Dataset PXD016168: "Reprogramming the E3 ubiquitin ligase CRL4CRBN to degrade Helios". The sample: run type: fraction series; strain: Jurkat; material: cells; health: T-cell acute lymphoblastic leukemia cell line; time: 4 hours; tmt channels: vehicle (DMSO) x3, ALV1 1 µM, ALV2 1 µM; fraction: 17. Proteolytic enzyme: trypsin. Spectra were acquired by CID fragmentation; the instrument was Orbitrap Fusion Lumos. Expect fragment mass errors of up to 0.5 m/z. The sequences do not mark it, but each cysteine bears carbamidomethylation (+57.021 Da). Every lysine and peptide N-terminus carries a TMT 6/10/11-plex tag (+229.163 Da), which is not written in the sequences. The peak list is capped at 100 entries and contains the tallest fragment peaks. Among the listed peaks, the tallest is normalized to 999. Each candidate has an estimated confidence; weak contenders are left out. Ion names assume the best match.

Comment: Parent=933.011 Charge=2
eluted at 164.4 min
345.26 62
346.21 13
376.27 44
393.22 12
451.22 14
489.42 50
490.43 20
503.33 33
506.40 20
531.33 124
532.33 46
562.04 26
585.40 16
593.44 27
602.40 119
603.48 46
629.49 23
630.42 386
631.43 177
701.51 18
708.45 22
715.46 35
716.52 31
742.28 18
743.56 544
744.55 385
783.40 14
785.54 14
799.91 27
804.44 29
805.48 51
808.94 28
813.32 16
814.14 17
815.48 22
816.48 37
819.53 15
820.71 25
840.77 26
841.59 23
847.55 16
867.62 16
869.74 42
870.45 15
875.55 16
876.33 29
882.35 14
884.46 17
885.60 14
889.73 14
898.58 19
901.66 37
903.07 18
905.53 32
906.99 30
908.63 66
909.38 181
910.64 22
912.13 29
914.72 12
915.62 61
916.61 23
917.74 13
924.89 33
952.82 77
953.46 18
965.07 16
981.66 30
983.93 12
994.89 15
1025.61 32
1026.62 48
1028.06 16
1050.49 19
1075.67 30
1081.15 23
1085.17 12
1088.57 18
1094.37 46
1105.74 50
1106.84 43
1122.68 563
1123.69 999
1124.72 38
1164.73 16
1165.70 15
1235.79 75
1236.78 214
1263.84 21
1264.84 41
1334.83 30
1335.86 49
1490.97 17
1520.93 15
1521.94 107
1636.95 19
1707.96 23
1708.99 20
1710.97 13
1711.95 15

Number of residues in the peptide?
14 residues in total.

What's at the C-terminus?
Arginine, i.e. R.

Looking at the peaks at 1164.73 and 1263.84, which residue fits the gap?
The spacing comes out at 99.11. That corresponds to valine (V), residue mass 99.07.

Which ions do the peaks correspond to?
y(3) +NSR (376.27), y(7) (815.48), y(9) +PI (1025.61), y(10) +P (1122.68), y(10) 2+ (562.04), y(12) +VI (1334.83), b(1) +D (345.26), b(2) +W (531.33), b(3) +V (630.42), b(4) +I (743.56), b(8) (1164.73), b(9) +V (1263.84), y(8)-H2O (910.64), a(2) (503.33), a(4) (715.46), y(5) or a(3) (602.40), b(2) isotope (532.33), b(3) isotope (631.43)

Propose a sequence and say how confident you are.
DWVIPPINVPENSR (very strong, 99%)

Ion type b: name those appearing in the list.
b1, b2, b3, b4, b8 and b9.

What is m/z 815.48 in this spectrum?
It is y(7) at m/z 815.48: the last 7 residues (NVPENSR), charge 1+.

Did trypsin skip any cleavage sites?
None present.

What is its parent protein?
Cadherin-4 (CDH4, P55283), residues 170 to 183.